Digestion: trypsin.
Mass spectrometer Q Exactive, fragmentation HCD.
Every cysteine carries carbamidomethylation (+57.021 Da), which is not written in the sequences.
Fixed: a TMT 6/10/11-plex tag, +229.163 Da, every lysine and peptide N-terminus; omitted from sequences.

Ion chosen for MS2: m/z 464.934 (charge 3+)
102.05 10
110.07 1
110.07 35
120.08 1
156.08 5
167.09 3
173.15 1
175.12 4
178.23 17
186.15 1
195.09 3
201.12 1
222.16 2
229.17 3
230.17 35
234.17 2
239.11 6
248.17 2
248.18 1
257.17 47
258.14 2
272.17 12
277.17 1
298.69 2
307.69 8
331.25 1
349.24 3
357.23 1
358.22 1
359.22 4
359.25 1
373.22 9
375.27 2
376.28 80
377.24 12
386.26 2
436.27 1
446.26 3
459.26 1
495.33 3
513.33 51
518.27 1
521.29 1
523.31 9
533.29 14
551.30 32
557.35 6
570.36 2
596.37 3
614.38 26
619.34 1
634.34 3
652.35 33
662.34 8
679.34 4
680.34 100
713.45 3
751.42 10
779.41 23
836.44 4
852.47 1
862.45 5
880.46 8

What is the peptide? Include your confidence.
FSSEVTHK
Estimated probability: 99%
Alternatives: none close

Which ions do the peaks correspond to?
102.05 [immonium E] | 110.07 [immonium H] | 120.08 [immonium F] | 201.12 [int(VT)] | 230.17 [cleaved tag] | 239.11 [int(TH)] | 257.17 [y2++] | 298.69 [y3-H2O++] | 307.69 [y3++] | 349.24 [a1+] | 357.23 [y4++] | 359.25 [y1-NH3+] | 376.28 [y1+] | 377.24 [b1+] | 436.27 [a2+] | 446.26 [b2-H2O+] | 495.33 [y2-H2O+] | 513.33 [y2+] | 523.31 [a3+] | 533.29 [b3-H2O+] | 551.30 [b3+] | 596.37 [y3-H2O+] | 614.38 [y3+] | 652.35 [a4+] | 662.34 [b4-H2O+] | 680.34 [b4+] | 713.45 [y4+] | 751.42 [a5+] | 779.41 [b5+] | 852.47 [a6+] | 862.45 [b6-H2O+] | 880.46 [b6+]

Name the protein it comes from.
E3 ubiquitin-protein ligase (Ubr2, D5MTH0), residues 733 to 740 (not unique: other genes encoding it, 1).